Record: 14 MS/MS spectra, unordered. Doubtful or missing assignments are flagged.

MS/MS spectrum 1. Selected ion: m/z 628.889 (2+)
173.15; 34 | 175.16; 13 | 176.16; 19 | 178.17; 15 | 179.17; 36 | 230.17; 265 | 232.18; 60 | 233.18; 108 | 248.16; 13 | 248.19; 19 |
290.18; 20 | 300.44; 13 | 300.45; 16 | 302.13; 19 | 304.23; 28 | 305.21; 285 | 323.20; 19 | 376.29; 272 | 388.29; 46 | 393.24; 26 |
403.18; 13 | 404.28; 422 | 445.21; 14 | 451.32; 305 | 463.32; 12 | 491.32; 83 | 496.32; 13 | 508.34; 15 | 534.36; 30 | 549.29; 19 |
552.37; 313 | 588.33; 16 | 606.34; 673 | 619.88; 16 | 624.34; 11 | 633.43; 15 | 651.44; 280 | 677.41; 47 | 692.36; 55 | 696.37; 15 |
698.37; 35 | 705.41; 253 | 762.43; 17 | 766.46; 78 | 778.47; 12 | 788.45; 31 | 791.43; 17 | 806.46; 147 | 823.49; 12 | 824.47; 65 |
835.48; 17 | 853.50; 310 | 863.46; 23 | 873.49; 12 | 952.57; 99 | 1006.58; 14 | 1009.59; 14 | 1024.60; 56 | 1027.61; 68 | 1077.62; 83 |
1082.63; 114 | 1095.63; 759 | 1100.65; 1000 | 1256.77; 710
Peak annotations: 606.34 is y4, 705.41 is y5, 404.28 is b1, 778.47 is b4, 376.29 is a1, 305.21 is intact tag
Best hit: [+304.2071]-VFVQRFR isolated at M+1
Match probability: 85%
Also possible: n/a

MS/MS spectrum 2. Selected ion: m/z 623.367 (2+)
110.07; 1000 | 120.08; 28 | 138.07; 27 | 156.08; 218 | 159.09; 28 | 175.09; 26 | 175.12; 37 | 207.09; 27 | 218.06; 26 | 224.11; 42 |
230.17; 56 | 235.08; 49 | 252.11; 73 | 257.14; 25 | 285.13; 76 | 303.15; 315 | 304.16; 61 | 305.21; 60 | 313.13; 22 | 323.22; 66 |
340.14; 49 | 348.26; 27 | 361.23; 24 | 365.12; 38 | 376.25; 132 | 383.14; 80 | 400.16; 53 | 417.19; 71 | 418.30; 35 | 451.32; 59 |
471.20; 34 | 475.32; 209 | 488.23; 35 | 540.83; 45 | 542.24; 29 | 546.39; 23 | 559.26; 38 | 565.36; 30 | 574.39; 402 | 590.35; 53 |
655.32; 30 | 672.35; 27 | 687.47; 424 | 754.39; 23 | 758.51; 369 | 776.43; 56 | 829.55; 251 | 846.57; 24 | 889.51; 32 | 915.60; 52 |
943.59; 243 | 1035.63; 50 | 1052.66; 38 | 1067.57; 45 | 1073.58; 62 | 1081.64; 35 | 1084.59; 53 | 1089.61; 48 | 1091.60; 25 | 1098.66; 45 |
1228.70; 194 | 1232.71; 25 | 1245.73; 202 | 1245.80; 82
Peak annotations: 303.15 is y2, 417.19 is y3, 488.23 is y4, 559.26 is y5, 672.35 is y6, 376.25 is b1, 475.32 is b2, 574.39 is b3, 687.47 is b4, 758.51 is b5, 829.55 is b6, 943.59 is b7, 540.83 is b8 2+, 285.13 is y2-H2O, 400.16 is y3-NH3, 471.20 is y4-NH3, 542.24 is y5-NH3, 655.32 is y6-NH3, 754.39 is y7-NH3, 348.26 is a1, 546.39 is a3, 915.60 is a7, 1245.73 is prec, 224.11 is int(NH-CO), 252.11 is int(NH), 110.07 is Imm-H, 120.08 is Imm-F, 305.21 is intact tag
Best hit: [+304.2071]-AVVLAANHF
Match probability: 99%
Also possible: n/a

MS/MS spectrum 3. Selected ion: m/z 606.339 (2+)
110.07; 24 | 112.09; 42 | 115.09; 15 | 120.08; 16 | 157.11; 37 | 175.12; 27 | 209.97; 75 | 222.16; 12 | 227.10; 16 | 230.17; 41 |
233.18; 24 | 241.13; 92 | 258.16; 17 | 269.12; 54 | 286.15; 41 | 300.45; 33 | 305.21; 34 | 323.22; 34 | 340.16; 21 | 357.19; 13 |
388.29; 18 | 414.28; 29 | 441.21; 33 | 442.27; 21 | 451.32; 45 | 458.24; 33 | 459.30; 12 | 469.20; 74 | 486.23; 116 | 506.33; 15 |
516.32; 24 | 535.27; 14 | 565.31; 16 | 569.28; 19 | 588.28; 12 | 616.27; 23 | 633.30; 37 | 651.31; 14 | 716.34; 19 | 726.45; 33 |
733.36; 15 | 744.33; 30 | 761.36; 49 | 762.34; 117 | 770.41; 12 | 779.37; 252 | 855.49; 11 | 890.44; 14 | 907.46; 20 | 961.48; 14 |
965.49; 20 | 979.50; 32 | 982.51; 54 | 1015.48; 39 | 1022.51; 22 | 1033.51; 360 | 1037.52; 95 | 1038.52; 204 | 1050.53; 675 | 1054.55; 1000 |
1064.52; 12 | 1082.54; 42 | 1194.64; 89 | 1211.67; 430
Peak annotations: 451.32 is y1, 726.45 is y3, 855.49 is y4, 286.15 is b2, 357.19 is b3, 486.23 is b4, 633.30 is b5, 761.36 is b6, 269.12 is b2-NH3, 340.16 is b3-NH3, 469.20 is b4-NH3, 616.27 is b5-NH3, 744.33 is b6-NH3, 258.16 is a2, 458.24 is a4, 733.36 is a6, 1211.67 is prec, 112.09 is Imm-R-NH3, 120.08 is Imm-F, 305.21 is intact tag
Best hit: REAEFQK[+304.2071]
Match probability: 65%
Also possible: n/a

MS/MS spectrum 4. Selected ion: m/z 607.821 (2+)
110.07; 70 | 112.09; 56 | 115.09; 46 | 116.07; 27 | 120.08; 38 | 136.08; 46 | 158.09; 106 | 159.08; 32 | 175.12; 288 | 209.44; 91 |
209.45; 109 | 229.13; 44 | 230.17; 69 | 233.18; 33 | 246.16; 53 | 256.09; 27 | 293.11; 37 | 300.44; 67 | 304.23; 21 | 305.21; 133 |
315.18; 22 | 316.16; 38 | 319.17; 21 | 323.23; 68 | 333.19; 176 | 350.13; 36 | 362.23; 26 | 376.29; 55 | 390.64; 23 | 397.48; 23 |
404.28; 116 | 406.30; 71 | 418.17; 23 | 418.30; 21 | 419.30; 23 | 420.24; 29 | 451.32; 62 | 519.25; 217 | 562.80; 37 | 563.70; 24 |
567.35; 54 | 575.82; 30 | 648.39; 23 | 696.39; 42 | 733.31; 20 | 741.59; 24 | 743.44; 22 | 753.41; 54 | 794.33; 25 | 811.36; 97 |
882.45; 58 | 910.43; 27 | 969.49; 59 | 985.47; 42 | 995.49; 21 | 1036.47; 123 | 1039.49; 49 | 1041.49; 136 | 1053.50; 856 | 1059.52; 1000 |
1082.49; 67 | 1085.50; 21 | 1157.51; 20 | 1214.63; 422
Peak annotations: 175.12 is y1, 246.16 is y2, 333.19 is y3, 519.25 is y5, 811.36 is y7, 404.28 is b1, 567.35 is b2, 696.39 is b3, 753.41 is b4, 882.45 is b5, 969.49 is b6, 158.09 is y1-NH3, 229.13 is y2-NH3, 315.18 is y3-H2O, 316.16 is y3-NH3, 794.33 is y7-NH3, 376.29 is a1, 1214.63 is prec, 350.13 is int(YEG), 112.09 is Imm-R-NH3, 136.08 is Imm-Y, 305.21 is intact tag
Best hit: [+304.2071]-VYEGESAR
Match probability: 99%
Also possible: n/a

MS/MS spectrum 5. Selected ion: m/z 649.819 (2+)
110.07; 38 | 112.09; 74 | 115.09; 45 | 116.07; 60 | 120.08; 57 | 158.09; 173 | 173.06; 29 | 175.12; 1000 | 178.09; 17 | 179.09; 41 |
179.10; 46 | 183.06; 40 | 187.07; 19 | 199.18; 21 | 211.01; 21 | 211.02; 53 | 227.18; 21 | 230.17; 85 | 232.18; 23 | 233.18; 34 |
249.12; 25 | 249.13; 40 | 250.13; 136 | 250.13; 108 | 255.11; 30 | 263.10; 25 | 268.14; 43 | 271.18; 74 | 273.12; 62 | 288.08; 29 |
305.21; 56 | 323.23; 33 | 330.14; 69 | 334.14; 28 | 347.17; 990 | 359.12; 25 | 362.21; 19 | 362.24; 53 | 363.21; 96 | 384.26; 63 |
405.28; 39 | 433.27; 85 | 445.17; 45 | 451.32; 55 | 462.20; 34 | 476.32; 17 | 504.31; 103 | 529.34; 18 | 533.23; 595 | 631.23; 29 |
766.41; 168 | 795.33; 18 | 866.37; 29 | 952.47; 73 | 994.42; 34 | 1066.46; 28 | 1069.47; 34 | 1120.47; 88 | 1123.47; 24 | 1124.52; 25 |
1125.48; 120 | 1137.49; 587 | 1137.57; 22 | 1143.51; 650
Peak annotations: 175.12 is y1, 347.17 is y3, 462.20 is y4, 533.23 is y5, 795.33 is y7, 866.37 is y8, 362.24 is b1, 433.27 is b2, 504.31 is b3, 766.41 is b5, 952.47 is b7, 1124.52 is b9, 158.09 is y1-NH3, 273.12 is y2-NH3, 330.14 is y3-NH3, 445.17 is y4-NH3, 631.23 is y6-NH3, 405.28 is a2, 476.32 is a3, 173.06 is int(DG), 187.07 is int(DA), 263.10 is int(FD), 288.08 is int(DGD), 334.14 is int(AFD), 359.12 is int(DADG), 112.09 is Imm-R-NH3, 120.08 is Imm-F, 305.21 is intact tag
Best hit: [+304.2071]-GAAFDADGDR
Match probability: 99%
Also possible: n/a

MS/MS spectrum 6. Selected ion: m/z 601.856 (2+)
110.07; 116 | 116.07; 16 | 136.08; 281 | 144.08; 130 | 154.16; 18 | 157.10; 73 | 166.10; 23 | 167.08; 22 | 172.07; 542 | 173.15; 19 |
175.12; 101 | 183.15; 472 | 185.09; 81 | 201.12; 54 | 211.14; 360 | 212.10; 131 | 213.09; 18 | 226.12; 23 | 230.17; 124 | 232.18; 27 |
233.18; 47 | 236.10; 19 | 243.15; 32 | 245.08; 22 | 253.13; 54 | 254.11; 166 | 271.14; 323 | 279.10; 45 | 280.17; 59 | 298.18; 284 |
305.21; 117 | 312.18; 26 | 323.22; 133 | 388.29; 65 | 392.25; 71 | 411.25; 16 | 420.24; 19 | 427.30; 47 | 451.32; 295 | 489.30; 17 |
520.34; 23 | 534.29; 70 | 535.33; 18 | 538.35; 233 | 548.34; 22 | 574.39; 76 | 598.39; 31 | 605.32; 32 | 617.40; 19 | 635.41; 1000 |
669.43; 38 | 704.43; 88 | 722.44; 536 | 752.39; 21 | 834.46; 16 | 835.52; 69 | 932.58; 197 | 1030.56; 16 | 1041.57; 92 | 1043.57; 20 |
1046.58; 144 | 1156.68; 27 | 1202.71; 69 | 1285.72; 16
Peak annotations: 451.32 is y1, 538.35 is y2, 635.41 is y3, 722.44 is y4, 835.52 is y5, 932.58 is y6, 172.07 is b2, 271.14 is b3, 752.39 is b8, 520.34 is y2-H2O, 617.40 is y3-H2O, 704.43 is y4-H2O, 253.13 is b3-H2O, 254.11 is b3-NH3, 144.08 is a2, 243.15 is a3, 1202.71 is prec, 157.10 is int(GV), 167.08 is int(SP-H2O), 183.15 is int(PL-CO), 185.09 is int(SP), 201.12 is int(LS), 211.14 is int(PL), 280.17 is int(PLS-H2O), 298.18 is int(PLS), 305.21 is intact tag
Best hit: NGVPLSPSK[+304.2071]
Match probability: 99%
Also possible: n/a

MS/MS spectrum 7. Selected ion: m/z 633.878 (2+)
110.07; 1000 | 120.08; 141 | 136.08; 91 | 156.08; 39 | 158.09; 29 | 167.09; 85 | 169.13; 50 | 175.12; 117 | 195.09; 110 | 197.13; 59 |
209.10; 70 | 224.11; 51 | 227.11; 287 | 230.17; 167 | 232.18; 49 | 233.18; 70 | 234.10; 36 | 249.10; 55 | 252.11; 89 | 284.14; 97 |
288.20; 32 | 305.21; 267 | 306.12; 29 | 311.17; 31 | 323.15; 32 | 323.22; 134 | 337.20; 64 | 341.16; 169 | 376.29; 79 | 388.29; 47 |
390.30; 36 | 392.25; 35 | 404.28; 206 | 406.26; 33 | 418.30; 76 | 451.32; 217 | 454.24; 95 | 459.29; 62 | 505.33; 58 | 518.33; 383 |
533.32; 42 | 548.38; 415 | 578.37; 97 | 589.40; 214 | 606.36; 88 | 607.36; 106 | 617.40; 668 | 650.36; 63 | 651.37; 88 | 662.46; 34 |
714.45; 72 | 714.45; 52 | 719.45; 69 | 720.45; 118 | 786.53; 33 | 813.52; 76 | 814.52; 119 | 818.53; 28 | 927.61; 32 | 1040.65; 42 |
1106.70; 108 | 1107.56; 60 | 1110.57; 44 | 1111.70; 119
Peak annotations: 227.11 is y2, 284.14 is y3, 341.16 is y4, 454.24 is y5, 650.36 is y7, 404.28 is b1, 518.33 is b2, 617.40 is b3, 714.45 is b4, 813.52 is b5, 1040.65 is b8, 209.10 is y2-H2O, 323.15 is y4-H2O, 376.29 is a1, 589.40 is a3, 167.09 is int(GH-CO), 169.13 is int(VP-CO), 195.09 is int(GH), 197.13 is int(VP), 252.11 is int(GGH), 311.17 is int(NVP), 110.07 is Imm-H, 305.21 is intact tag
Best hit: [+304.2071]-VNVPVIGGHA
Match probability: 99%
Also possible: n/a

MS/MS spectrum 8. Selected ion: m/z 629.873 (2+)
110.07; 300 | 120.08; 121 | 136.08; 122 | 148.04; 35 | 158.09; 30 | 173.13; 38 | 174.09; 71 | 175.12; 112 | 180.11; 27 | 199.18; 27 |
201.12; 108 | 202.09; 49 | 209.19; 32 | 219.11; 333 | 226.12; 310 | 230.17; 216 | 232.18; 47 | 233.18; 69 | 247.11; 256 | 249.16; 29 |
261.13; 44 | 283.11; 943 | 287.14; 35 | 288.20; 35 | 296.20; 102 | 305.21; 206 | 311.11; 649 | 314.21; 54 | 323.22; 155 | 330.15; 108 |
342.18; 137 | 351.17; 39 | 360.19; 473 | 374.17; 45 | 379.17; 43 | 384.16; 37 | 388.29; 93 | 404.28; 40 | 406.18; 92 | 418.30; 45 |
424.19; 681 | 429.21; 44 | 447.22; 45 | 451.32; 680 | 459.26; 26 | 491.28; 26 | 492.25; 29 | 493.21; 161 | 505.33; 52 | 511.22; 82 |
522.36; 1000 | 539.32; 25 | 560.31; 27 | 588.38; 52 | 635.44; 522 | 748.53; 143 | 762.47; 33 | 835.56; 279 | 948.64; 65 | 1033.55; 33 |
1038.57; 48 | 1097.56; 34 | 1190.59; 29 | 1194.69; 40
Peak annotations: 451.32 is y1, 522.36 is y2, 635.44 is y3, 748.53 is y4, 835.56 is y5, 948.64 is y6, 311.11 is b2, 424.19 is b3, 511.22 is b4, 505.33 is y2-NH3, 247.11 is b2-CH4SO, 360.19 is b3-CH4SO, 406.18 is b3-H2O, 447.22 is b4-CH4SO, 493.21 is b4-H2O, 560.31 is b5-CH4SO, 283.11 is a2, 173.13 is int(LS-CO), 201.12 is int(LS), 296.20 is int(LSL-H2O), 314.21 is int(LSL), 136.08 is Imm-Y, 305.21 is intact tag
Best hit: M[+15.9949]YLSLIAK[+304.2071]
Match probability: 99%
Also possible: n/a

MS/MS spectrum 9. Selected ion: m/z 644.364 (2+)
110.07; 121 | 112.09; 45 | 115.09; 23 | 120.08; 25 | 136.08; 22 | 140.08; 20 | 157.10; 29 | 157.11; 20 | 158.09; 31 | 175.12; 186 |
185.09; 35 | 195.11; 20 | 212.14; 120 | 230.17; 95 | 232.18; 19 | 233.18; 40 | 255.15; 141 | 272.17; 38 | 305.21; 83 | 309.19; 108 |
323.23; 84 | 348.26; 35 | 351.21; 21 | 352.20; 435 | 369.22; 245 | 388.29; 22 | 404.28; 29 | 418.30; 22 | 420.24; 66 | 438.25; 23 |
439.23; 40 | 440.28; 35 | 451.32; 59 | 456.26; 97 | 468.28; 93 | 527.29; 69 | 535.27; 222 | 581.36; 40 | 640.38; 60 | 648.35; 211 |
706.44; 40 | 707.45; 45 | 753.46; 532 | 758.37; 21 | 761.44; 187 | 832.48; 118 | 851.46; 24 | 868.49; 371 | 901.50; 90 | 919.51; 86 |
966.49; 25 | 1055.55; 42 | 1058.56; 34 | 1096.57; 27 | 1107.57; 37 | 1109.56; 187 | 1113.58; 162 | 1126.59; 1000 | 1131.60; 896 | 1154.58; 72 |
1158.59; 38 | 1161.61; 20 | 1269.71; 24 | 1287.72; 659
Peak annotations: 175.12 is y1, 272.17 is y2, 369.22 is y3, 456.26 is y4, 527.29 is y5, 640.38 is y6, 753.46 is y7, 868.49 is y8, 420.24 is b1, 535.27 is b2, 648.35 is b3, 761.44 is b4, 832.48 is b5, 919.51 is b6, 157.11 is y1-H2O, 158.09 is y1-NH3, 255.15 is y2-NH3, 351.21 is y3-H2O, 352.20 is y3-NH3, 438.25 is y4-H2O, 439.23 is y4-NH3, 851.46 is y8-NH3, 901.50 is b6-H2O, 1287.72 is prec, 157.10 is int(SP-CO), 185.09 is int(SP), 195.11 is int(PP), 112.09 is Imm-R-NH3, 305.21 is intact tag
Best hit: [+304.2071]-DDILASPPR
Match probability: 99%
Also possible: n/a

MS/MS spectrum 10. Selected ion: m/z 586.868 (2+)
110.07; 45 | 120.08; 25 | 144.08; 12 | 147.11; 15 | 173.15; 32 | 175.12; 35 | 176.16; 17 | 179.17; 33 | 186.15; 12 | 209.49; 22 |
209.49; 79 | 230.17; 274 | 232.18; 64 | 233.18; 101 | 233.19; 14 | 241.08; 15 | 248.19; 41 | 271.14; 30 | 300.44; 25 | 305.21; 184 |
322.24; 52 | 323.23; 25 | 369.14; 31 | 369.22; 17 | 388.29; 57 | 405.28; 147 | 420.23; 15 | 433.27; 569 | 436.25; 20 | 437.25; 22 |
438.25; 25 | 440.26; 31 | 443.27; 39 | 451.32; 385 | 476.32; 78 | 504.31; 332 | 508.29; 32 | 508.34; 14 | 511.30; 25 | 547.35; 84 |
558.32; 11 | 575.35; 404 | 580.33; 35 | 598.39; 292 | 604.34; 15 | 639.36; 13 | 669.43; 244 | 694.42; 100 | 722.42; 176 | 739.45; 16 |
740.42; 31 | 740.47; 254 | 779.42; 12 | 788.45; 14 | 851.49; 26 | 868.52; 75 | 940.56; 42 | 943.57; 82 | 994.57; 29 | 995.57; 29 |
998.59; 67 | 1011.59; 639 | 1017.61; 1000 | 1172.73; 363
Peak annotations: no assignments
Best hit: unknown

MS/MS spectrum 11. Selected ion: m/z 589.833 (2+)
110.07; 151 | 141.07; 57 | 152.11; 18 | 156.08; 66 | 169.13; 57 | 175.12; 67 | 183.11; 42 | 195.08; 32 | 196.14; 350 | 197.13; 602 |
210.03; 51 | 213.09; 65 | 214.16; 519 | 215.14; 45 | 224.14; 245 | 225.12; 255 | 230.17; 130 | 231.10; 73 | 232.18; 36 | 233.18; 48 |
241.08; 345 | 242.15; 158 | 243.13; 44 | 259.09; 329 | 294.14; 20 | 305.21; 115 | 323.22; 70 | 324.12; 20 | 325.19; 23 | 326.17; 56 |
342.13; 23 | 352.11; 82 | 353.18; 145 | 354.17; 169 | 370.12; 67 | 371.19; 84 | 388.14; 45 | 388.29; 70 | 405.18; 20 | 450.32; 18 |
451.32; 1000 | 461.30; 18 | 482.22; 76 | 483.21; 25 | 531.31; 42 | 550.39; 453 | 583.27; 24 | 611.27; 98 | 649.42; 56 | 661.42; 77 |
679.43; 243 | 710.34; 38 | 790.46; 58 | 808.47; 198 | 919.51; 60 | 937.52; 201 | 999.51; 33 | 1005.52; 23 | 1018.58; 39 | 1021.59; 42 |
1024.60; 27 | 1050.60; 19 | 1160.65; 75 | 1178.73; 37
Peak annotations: 451.32 is y1, 550.39 is y2, 679.43 is y3, 808.47 is y4, 937.52 is y5, 1050.60 is y6, 242.15 is b2, 371.19 is b3, 661.42 is y3-H2O, 790.46 is y4-H2O, 919.51 is y5-H2O, 224.14 is b2-H2O, 225.12 is b2-NH3, 353.18 is b3-H2O, 354.17 is b3-NH3, 482.22 is b4-H2O, 483.21 is b4-NH3, 611.27 is b5-H2O, 710.34 is b6-H2O, 214.16 is a2, 215.14 is int(LE-CO), 231.10 is int(EE-CO), 241.08 is int(EE-H2O), 243.13 is int(LE), 259.09 is int(EE), 370.12 is int(EEE-H2O), 388.14 is int(EEE), 305.21 is intact tag
Best hit: QLEEEVK[+304.2071]
Match probability: 99%
Also possible: n/a

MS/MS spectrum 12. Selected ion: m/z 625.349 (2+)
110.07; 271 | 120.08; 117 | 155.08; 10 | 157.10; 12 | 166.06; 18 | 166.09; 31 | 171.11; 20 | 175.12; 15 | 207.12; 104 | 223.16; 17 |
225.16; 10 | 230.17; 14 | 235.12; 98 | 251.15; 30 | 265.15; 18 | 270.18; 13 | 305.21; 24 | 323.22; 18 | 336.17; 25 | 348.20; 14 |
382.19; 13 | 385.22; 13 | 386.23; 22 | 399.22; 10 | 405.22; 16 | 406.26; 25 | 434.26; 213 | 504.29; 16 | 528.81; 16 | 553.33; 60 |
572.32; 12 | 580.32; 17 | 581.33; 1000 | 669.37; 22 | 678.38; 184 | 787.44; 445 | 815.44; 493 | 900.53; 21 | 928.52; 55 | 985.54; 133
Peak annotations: 166.09 is y1, 265.15 is y2, 572.32 is y5, 669.37 is y6, 434.26 is b1, 581.33 is b2, 678.38 is b3, 815.44 is b4, 928.52 is b5, 985.54 is b6, 399.22 is b4-H2O 2+, 406.26 is a1, 553.33 is a2, 787.44 is a4, 900.53 is a5, 157.10 is int(GV), 171.11 is int(LG), 207.12 is int(PH-CO), 223.16 is int(HL-CO), 235.12 is int(PH), 251.15 is int(HL), 270.18 is int(LGV), 348.20 is int(PHL), 382.19 is int(FPH), 405.22 is int(PHLG), 504.29 is int(PHLGV), 110.07 is Imm-H, 120.08 is Imm-F, 305.21 is intact tag
Best hit: [+304.2071]-EFPHLGVF
Match probability: 99%
Also possible: n/a

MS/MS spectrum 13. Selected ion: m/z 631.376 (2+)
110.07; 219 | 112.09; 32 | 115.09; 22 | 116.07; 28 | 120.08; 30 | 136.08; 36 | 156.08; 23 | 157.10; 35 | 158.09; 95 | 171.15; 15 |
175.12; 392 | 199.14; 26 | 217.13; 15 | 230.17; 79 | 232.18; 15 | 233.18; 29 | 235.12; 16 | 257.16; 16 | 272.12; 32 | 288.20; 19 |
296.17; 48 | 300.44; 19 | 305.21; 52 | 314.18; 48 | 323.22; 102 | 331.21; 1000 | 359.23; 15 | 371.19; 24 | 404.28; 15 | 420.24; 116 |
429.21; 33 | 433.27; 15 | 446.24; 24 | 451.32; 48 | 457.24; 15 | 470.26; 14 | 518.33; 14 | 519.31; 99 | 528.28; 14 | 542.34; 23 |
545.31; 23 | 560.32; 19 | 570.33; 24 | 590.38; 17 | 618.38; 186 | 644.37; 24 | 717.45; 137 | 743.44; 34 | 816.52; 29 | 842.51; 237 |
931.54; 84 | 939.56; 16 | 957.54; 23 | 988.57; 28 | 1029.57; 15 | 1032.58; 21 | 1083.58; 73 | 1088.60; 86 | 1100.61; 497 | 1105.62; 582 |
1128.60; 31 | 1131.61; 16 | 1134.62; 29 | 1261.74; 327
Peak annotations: 175.12 is y1, 331.21 is y3, 446.24 is y4, 545.31 is y5, 644.37 is y6, 743.44 is y7, 842.51 is y8, 420.24 is b1, 519.31 is b2, 618.38 is b3, 717.45 is b4, 816.52 is b5, 931.54 is b6, 988.57 is b7, 158.09 is y1-NH3, 257.16 is y2-NH3, 314.18 is y3-NH3, 429.21 is y4-NH3, 528.28 is y5-NH3, 590.38 is a3, 1261.74 is prec, 157.10 is int(GV), 171.15 is int(VV-CO), 199.14 is int(VV), 272.12 is int(VDG), 371.19 is int(VVDG), 112.09 is Imm-R-NH3, 305.21 is intact tag
Best hit: [+304.2071]-N[+0.9840]VVVVDGVR
Match probability: 99%
Also possible: n/a

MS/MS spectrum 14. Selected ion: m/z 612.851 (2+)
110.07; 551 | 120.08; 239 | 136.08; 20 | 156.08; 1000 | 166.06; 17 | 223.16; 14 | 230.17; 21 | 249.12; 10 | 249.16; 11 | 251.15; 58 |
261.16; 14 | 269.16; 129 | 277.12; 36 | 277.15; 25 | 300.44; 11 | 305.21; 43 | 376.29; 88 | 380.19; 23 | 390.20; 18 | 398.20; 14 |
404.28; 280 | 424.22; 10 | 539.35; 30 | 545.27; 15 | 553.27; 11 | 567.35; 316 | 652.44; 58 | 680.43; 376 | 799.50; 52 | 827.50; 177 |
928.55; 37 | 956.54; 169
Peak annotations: 156.08 is y1, 269.16 is y2, 398.20 is y3, 545.27 is y4, 404.28 is b1, 567.35 is b2, 680.43 is b3, 827.50 is b4, 956.54 is b5, 251.15 is y2-H2O, 380.19 is y3-H2O, 376.29 is a1, 539.35 is a2, 652.44 is a3, 799.50 is a4, 928.55 is a5, 249.12 is int(FE-CO), 249.16 is int(YL-CO), 261.16 is int(LF), 277.12 is int(FE), 277.15 is int(YL), 390.20 is int(LFE), 424.22 is int(YLF), 553.27 is int(YLFE), 110.07 is Imm-H, 120.08 is Imm-F, 136.08 is Imm-Y, 305.21 is intact tag
Best hit: [+304.2071]-VYLFELH
Match probability: 99%
Also possible: n/a

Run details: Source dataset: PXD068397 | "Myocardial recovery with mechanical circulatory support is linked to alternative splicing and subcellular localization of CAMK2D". Material from Homo sapiens was analysed. Digested with trypsin. Recorded on Q Exactive HF-X. Charge deconvolution was applied to those fragments whose charge was readable.